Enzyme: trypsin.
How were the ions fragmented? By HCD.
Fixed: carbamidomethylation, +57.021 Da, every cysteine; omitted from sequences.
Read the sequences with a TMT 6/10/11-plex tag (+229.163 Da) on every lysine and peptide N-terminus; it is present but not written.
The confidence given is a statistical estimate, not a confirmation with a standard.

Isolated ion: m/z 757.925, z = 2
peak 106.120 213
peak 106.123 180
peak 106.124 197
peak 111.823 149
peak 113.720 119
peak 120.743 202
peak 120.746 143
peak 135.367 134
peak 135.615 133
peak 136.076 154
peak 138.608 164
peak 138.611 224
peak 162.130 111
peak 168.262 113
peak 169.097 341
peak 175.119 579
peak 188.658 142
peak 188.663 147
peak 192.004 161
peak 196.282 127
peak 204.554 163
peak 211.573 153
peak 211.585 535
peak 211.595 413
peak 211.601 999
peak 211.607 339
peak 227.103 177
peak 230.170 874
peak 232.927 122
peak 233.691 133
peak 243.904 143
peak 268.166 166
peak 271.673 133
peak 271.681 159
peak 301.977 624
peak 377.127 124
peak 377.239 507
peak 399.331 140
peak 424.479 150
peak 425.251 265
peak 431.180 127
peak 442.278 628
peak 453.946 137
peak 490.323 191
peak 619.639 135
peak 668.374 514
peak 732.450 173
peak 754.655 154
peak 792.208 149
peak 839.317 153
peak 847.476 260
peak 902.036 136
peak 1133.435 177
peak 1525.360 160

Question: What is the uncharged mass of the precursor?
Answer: Taking the proton mass 1.00728 off the m/z and then multiplying by 2 gives 1513.835 Da.

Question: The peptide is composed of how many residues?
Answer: Number of residues: 11.

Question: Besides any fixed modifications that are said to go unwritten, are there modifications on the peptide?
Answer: None.

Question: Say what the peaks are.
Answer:
m/z 175.119: y1
m/z 230.170: whole tag
m/z 268.166: PAV internal
m/z 377.239: b1
m/z 425.251: y4-NH3
m/z 442.278: y4
m/z 490.323: b2
m/z 668.374: y6
m/z 732.450: b4
m/z 847.476: b5

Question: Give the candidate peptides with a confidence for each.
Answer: FILEDPEPAVR (confidence 99%)

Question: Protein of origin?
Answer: Ubiquitin carboxyl-terminal hydrolase puf (puf, Q9VC56), residues 1781 to 1791.

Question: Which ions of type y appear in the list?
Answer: y1, y4 and y6.

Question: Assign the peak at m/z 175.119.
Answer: Identity of m/z 175.119: y1 - the last residue (R), charge 1+.

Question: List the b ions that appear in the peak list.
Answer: b1, b2, b4 and b5.